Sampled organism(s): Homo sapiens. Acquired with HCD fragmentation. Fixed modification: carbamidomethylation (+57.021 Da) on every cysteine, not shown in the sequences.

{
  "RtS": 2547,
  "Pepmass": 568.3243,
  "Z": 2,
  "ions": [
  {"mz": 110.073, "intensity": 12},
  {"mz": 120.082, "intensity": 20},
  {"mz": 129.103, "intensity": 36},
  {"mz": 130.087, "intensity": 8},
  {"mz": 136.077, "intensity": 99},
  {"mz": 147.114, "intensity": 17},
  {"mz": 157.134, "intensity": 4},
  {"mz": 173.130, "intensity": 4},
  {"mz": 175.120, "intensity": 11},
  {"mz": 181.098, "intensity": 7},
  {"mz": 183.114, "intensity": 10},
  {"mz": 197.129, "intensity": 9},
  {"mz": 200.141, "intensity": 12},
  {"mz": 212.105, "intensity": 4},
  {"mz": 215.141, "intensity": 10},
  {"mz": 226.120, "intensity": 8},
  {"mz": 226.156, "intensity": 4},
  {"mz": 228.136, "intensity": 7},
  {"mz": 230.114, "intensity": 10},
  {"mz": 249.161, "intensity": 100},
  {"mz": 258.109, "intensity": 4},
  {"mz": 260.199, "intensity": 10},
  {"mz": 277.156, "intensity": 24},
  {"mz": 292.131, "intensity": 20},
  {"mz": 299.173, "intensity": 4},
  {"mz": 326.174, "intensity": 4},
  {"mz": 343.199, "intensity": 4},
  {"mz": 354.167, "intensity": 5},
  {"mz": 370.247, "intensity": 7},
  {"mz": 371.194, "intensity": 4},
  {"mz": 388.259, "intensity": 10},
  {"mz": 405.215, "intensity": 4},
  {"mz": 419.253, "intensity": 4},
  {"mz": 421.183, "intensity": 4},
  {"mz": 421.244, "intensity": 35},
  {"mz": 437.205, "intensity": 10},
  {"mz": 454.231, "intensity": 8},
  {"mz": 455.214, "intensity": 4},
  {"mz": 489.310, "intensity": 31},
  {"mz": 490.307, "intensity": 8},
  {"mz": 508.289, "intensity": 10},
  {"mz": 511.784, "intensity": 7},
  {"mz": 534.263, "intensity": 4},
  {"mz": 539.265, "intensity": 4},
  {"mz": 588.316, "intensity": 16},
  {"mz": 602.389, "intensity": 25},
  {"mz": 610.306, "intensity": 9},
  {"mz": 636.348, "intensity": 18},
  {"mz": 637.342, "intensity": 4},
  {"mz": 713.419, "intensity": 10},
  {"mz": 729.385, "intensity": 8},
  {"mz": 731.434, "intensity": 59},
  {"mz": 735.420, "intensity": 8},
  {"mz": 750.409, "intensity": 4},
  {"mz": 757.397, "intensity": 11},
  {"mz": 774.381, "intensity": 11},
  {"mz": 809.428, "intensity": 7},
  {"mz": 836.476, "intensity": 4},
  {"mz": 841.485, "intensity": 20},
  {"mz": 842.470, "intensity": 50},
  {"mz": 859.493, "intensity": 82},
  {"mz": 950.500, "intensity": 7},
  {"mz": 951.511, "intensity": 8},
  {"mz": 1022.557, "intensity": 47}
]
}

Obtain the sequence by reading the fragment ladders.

At charge 2+, a precursor m/z of 568.3243 gives a neutral mass of 1134.634 Da.

y ladder from the C-terminus, baseline water + proton = 19.018:
y1 147.114: +128.096 = K
y2 260.199: +113.085 = L/I
y3 388.259: +128.060 = Q
y4 489.310: +101.051 = T
y5 602.389: +113.079 = L/I
y6 731.434: +129.045 = E
y7 859.493: +128.059 = Q
y8 1022.557: +163.064 = Y
Step from the final y ion to the whole peptide (MH+): 113.08 = L/I

b ladder as read from the N-terminus, with a proton (1.007) as the base:
b2 277.156: +276.149 = tentatively L/I + Y, order unknown
b3 405.215: +128.059 = Q
b4 534.263: +129.048 = E

Match = IYQELTQLK, mass (calc.) = 1134.628 Da. The masses do not tell L from I, so that choice is not read from the ladders.

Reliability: very high, 99%
Labelled peaks:
147.114 → y1
260.199 → y2
388.259 → y3
489.310 → y4
602.389 → y5
731.434 → y6
859.493 → y7
1022.557 → y8
511.784 → y8^2+
277.156 → b2
405.215 → b3
534.263 → b4
129.103 → y1-18
130.087 → y1-17
370.247 → y3-18
713.419 → y6-18
841.485 → y7-18
842.470 → y7-17
421.244 → y7-18^2+
249.161 → a2
197.129 → internal-LT-18
212.105 → internal-TQ-18
215.141 → internal-LT
230.114 → internal-TQ
258.109 → internal-QE
292.131 → internal-YQ
343.199 → internal-LTQ
371.194 → internal-QEL
136.077 → imm(Y)